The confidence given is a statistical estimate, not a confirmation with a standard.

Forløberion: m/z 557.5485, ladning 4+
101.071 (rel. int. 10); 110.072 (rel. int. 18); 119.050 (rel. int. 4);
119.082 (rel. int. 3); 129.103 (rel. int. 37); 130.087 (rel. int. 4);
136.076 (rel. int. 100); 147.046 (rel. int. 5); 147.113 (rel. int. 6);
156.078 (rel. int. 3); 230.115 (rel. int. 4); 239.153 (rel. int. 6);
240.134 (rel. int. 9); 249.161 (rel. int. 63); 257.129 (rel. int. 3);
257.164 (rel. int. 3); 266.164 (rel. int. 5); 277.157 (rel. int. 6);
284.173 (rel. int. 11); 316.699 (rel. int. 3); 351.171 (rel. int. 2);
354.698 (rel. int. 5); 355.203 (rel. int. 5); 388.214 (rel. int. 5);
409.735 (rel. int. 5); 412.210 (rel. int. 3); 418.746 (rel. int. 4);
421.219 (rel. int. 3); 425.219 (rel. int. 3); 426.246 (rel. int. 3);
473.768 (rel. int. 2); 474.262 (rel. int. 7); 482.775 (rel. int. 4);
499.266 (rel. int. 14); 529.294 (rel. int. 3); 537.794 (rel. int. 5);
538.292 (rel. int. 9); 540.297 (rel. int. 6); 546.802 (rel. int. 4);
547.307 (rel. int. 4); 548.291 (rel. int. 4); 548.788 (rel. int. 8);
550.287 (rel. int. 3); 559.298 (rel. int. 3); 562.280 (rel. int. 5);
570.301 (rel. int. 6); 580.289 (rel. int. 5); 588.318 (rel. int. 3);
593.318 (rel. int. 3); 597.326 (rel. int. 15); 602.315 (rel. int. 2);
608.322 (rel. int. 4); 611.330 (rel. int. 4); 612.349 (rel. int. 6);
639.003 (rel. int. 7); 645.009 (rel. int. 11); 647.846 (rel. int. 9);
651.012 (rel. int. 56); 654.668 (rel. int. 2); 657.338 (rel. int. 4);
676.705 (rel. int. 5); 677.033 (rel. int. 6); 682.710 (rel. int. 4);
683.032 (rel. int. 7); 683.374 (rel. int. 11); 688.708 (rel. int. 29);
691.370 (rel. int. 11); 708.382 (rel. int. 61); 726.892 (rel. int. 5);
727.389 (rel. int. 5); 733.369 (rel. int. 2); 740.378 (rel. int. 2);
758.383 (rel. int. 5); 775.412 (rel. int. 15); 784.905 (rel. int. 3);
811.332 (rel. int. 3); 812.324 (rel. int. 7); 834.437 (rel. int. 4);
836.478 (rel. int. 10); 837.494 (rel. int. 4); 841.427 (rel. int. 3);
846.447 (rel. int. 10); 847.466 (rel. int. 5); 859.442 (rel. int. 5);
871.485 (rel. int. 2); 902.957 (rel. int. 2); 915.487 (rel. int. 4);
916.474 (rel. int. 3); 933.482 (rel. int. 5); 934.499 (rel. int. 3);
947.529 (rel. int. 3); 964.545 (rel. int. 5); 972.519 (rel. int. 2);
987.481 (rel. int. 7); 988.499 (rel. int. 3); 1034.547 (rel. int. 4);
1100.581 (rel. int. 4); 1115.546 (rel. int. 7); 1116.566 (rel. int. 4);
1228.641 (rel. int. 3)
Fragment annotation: y1 +K = 147.113, y2 +H = 284.173, y3 +A = 355.203, y4 +A = 426.246, y5 +N = 540.297, y6 +A = 611.330, y7 +P = 708.382, y7²⁺ = 354.698, y8 +K = 836.478, y8²⁺ = 418.746, y9 +Q = 964.545, y9²⁺ = 482.775, y10²⁺ +Q = 546.802, y11²⁺ +T = 597.326, y12²⁺ +T = 647.846, y13²⁺ +S = 691.370, y14²⁺ +A = 726.892, y18³⁺ = 651.012, y19³⁺ +I = 688.708, b2 +YI = 277.157, b4 +NR = 547.307, b6 +LD = 775.412, b6²⁺ = 388.214, b7 +A = 846.447, b8 +S = 933.482, b9 +T = 1034.547, b18²⁺ = 972.519, y1-H2O = 129.103, y1-NH3 = 130.087, y2-H2O = 266.164, y9-NH3 = 947.529, y9-NH3²⁺ = 474.262, y10-NH3²⁺ = 538.292, y11-H2O²⁺ = 588.318, b4-H2O = 529.294, b6-NH3 = 758.383, b8-H2O = 915.487, b8-NH3 = 916.474, b10-H2O²⁺ = 559.298, a2 = 249.161, int(TQ) = 230.115, int(QK) = 257.164, int(PANAA) = 425.219, int(NRLD) = 499.266, int(PANAAH) = 562.280, immonium Q = 101.071, immonium H = 110.072, immonium Y = 136.076, y14²⁺ isotope = 727.389
Rank 1: YINRLDASTTQQKPANAAHK
Probability correct: 99%
Mods: none
Error: +6.4 ppm
Matched intensity: 73%
Bond coverage: 17 of 19
Protein match: Prepilin-type N-terminal cleavage/methylation domain protein (DEACI_1539, A0A8S0XBT5)
Position in protein: 109-128
Order taken from the database: N3-R4, L5-D6

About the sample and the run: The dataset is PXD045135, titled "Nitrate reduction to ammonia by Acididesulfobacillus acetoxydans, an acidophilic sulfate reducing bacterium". Biological source: Acididesulfobacillus acetoxydans. Recorded for this sample: strain: DSM 29876; material: cells; medium: anoxic basal medium with glycerol and yeast extract; time: mid-exponential phase; treatment: sulfate as electron acceptor (20 mM sulfate). Digestion: trypsin. The spectra come from Orbitrap Exploris 480, and fragmentation was by HCD.